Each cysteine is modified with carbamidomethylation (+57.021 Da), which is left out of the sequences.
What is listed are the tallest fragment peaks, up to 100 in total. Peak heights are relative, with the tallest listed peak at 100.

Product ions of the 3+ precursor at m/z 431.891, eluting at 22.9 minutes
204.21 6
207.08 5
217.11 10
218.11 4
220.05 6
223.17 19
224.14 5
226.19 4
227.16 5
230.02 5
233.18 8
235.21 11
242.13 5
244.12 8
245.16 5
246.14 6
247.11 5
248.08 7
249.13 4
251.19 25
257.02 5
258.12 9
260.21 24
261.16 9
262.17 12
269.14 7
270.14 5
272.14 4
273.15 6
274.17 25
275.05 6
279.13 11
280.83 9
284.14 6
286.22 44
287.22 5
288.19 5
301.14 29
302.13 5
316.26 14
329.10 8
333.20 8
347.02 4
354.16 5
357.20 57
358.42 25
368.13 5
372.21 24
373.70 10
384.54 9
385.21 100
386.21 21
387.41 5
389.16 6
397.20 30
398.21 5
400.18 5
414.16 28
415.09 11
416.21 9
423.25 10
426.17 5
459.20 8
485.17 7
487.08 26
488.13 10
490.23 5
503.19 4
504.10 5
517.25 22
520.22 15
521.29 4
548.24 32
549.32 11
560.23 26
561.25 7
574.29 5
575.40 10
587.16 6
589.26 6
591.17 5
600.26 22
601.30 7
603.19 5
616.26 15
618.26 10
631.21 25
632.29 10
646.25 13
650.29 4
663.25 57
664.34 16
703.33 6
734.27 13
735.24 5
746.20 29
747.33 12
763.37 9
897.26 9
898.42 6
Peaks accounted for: 260.21 (y2); 397.20 (y3); 560.23 (y4); 280.83 (y4^2); 316.26 (y5^2); 373.70 (y6^2); 286.22 (b2); 385.21 (b3); 548.24 (b4); 663.25 (b5); 734.27 (b6); 897.26 (b7); 574.29 (b9^2); 242.13 (y2-H2O); 258.12 (a2); 357.20 (a3); 520.22 (a4); 386.21 (b3 M+1); 398.21 (y3 M+1); 549.32 (b4 M+1); 561.25 (y4 M+1); 664.34 (b5 M+1); 735.24 (b6 M+1); 898.42 (b7 M+1)
Candidate: REVYDAYHIK [99%]
Mods: none | Elemental formula: C59H88N16O17 | Calculated mass: 1292.6513 Da | Cleavages seen: 8 of 9 | Stretches of unproven order: R1-E2

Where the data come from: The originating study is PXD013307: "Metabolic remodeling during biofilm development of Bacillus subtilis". Organism of origin: Bacillus subtilis subsp. subtilis NCIB 3610 = ATCC 6051 = DSM 10. Proteolysis: trypsin. MS2 fragmentation method: HCD. Fragment masses are of low resolution, good to about 0.5 m/z.